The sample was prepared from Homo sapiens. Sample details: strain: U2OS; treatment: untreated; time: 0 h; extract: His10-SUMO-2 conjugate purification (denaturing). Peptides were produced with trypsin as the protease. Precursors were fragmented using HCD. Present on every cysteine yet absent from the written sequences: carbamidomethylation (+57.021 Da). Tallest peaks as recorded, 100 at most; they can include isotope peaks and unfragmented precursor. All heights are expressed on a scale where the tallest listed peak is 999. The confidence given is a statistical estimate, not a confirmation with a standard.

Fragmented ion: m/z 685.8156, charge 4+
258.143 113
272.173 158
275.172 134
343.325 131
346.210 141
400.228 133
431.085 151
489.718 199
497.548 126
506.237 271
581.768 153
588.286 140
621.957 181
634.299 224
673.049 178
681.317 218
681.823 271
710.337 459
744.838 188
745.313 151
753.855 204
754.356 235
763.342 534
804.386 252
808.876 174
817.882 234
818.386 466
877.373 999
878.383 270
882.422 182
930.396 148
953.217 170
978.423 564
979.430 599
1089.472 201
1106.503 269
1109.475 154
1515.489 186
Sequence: RKDTTSDKDDSLGSQQTNEQCAQK, probability 99%
Modifications: only the fixed ones; Error: -1.2 ppm; Matched intensity: 79%; Bonds covered: 14 of 23; Source protein: Nuclear autoantigen Sp-100 (SP100, P23497); Residues whose order the peaks leave open: R1-D3, T4-D7, K8-D10, S11-L12, Q23-K24
Annotated peaks: y2-NH3 = 258.143 | y2 = 275.172 | y3 = 346.210 | b3 = 400.228 | y8++ = 489.718 | y4 = 506.237 | b10++ = 581.768 | b16+++ = 588.286 | b17+++ = 621.957 | y5 = 634.299 | parent-H2O++++ = 681.317 | b12++ = 681.823 | b13++ = 710.337 | b14-H2O++ = 744.838 | b14++ = 753.855 | b14++ isotope = 754.356 | y6 = 763.342 | b7 = 804.386 | b15-H2O++ = 808.876 | b15++ = 817.882 | y7 = 877.373 | y7 isotope = 878.383 | y8 = 978.423 | y8 isotope = 979.430 | y9-NH3 = 1089.472 | y9 = 1106.503 | b20-NH3++ = 1109.475